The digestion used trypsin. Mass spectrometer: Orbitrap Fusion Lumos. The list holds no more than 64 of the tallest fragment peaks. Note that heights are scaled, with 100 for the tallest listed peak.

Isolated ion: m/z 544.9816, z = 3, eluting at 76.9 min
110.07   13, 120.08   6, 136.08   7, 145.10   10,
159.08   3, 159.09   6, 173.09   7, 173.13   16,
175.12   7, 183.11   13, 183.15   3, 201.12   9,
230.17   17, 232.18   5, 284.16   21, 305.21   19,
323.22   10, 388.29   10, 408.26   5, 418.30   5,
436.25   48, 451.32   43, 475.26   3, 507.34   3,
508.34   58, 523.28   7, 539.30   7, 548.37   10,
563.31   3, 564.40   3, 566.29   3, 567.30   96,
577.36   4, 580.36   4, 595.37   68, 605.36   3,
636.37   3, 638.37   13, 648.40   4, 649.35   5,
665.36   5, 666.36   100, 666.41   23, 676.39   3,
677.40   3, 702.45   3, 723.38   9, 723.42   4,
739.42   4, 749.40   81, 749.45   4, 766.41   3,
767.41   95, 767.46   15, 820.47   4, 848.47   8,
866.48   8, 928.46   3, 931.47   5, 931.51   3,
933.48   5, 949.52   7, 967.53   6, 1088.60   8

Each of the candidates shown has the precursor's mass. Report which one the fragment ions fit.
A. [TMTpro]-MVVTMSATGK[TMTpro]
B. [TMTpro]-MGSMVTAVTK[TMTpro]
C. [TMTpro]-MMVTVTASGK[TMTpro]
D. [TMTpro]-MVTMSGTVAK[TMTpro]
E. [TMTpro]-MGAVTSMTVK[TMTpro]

Option C.

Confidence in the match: 0.99
Peak assignments: 145.10 is internal TA-CO, 159.08 is internal AS, 173.09 is internal TA, 173.13 is internal VT-CO, 183.11 is internal VT-H2O, 201.12 is internal VT, 305.21 is whole tag, 408.26 is a1, 436.25 is b1, 451.32 is y1, 508.34 is y2, 539.30 is p-NH3(3+), 567.30 is b2, 577.36 is y3-H2O, 595.37 is y3, 638.37 is a3, 648.40 is y4-H2O, 666.36 is b3, 666.41 is y4, 739.42 is a4, 749.40 is b4-H2O, 749.45 is y5-H2O, 767.41 is b4, 767.46 is y5, 848.47 is b5-H2O, 866.48 is b5, 949.52 is b6-H2O, 967.53 is b6